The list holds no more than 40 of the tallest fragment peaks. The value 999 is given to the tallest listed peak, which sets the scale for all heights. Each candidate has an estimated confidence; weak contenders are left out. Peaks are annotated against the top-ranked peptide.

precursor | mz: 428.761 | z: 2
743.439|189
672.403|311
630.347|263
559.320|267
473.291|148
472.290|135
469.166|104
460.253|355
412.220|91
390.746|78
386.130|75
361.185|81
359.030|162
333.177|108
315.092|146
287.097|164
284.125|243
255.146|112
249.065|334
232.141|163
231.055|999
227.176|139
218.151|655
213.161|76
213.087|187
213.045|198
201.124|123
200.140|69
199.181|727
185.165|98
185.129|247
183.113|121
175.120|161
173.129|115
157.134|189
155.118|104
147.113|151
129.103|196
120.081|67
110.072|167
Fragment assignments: 147.113 -> y1+ +K, 218.151 -> y2+ +A, 333.177 -> y3+ +D, 630.347 -> y6+ +SIP, 743.439 -> y7+ +I, 227.176 -> b2+ +LI, 129.103 -> y1-H2O+, 200.140 -> y2-H2O+, 201.124 -> y2-NH3+, 412.220 -> y4-H2O+, 199.181 -> a2+, 284.125 -> internal PDA
Best match: LISIPDAK
Est. probability: 95%
Runners-up: -
Mods: none | Formula: C39H69N9O12 | Share of listed intensity explained: 36% | Bond coverage: 5 of 7 | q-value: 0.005 | Neutral mass: 855.507 Da

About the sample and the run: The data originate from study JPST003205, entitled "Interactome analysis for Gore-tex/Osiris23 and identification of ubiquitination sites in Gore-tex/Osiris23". In terms of species, the sample is from Drosophila melanogaster. Sample conditions: strain: Schneider 2 (S2) cells; material: cultured cells; medium: Sf-900II serum-free medium. The peptides come from proteins digested with trypsin.